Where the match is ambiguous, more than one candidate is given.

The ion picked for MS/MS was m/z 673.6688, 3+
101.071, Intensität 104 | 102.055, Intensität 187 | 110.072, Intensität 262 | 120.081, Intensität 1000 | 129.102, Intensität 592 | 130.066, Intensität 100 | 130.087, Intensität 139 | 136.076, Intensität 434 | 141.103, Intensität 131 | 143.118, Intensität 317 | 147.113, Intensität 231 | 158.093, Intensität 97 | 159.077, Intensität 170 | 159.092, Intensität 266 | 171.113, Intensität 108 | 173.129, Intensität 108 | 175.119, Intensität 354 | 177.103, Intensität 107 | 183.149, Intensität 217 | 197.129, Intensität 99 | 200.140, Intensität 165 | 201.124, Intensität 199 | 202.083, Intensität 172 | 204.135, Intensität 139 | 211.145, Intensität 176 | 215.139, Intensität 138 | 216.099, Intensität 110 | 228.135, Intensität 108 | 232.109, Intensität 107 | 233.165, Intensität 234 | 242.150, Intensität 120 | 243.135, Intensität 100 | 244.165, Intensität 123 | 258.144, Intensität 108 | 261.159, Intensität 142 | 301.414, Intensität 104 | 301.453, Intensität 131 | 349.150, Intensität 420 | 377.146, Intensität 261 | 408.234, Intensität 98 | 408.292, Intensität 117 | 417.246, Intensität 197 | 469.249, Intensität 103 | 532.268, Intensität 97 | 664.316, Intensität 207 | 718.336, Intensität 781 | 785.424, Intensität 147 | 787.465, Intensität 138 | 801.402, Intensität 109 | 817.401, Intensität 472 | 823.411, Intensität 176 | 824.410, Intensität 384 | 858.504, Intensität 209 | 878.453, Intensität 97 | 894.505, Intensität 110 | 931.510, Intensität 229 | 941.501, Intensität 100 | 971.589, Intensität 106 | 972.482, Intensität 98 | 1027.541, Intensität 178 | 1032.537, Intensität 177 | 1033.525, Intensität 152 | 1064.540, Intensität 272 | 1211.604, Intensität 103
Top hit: LFSASELEDPLVGEDLER, probability 0.90
Modifications: none
Formula: C88H139N21O33
Calculated mass: 2017.9844 Da
Explained intensity: 29%
Cleavages seen: 7 of 17
Order taken from the database: L1-F2, S3-D9, P10-L11, G13-E14, L16-E17
Fragment ions: imm E at 102.055 | imm F at 120.081 | y1-NH3 at 158.093 | y1 at 175.119 | a2 at 233.165 | b2 at 261.159 | y3 at 417.246 | y4 at 532.268 | y6 at 718.336 | y7 at 817.401 | y9 at 1027.541

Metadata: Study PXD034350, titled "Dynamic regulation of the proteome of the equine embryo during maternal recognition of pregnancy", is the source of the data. Sample: Equus caballus. Recorded for this sample: material: embryo (conceptus). The protein sample was treated with trypsin for digestion. The spectra come from Q Exactive HF, and fragmentation was by HCD.